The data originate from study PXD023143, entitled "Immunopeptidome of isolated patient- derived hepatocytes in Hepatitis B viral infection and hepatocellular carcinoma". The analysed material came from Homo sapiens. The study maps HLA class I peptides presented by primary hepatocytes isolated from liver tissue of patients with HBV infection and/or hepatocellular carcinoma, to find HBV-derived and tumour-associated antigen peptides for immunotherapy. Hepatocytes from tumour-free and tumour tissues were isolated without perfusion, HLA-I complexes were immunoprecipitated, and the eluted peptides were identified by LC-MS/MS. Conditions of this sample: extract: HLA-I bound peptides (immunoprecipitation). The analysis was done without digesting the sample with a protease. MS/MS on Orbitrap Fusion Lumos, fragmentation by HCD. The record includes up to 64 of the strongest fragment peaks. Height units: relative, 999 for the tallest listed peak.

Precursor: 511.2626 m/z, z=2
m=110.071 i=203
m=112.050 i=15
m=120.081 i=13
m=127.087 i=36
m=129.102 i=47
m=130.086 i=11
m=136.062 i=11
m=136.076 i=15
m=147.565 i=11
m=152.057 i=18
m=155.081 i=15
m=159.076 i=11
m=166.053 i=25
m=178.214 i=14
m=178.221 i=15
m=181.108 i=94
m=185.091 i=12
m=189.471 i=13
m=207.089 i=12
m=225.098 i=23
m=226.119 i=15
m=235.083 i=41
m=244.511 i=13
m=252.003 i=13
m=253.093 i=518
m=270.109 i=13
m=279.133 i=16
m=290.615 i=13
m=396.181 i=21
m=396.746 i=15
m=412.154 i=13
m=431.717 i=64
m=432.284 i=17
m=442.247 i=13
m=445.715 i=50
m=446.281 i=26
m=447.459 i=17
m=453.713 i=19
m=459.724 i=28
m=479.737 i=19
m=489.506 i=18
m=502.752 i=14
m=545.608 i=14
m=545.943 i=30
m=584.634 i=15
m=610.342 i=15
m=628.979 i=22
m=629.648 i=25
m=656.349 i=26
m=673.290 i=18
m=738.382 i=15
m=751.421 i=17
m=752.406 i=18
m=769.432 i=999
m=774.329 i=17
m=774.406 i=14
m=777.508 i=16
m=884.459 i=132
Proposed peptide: DHLKKFSM(+15.99) - 60%
Matched peaks:
b6: 769.432
b2: 253.093
immonium H: 110.071
b2-H2O: 235.083
y5: 656.349
y1: 166.053
a2: 225.098
b6-NH3: 752.406
b6-H2O: 751.421
p-NH3(2+): 502.752
immonium F: 120.081